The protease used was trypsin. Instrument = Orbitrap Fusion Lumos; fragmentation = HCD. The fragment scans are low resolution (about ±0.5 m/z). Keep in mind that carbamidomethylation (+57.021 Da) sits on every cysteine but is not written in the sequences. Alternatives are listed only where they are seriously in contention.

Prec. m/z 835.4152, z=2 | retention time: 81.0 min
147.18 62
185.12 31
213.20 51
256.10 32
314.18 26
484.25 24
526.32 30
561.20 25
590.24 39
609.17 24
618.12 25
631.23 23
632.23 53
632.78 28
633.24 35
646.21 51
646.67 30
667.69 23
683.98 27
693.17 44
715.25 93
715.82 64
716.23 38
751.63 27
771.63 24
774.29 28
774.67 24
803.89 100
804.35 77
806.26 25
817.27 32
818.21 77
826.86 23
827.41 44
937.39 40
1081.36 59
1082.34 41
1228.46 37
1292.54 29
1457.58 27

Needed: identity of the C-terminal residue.
Serine [S].

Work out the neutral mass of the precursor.
1668.816 Da = 2 × (m/z − 1.00728).

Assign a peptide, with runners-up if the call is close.
VLTQM[+15.9949]GSPHNPISSVS
Certainty: 0.99

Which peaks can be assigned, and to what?
715.25 = b7-H2O, 1081.36 = y11, 646.21 = b6, 213.20 = b2, 1082.34 = y11 isotope, 937.39 = y9, 1228.46 = y12, 185.12 = a2, 1457.58 = y14, 314.18 = b3, 618.12 = a6, 561.20 = a5, 484.25 = b9^2+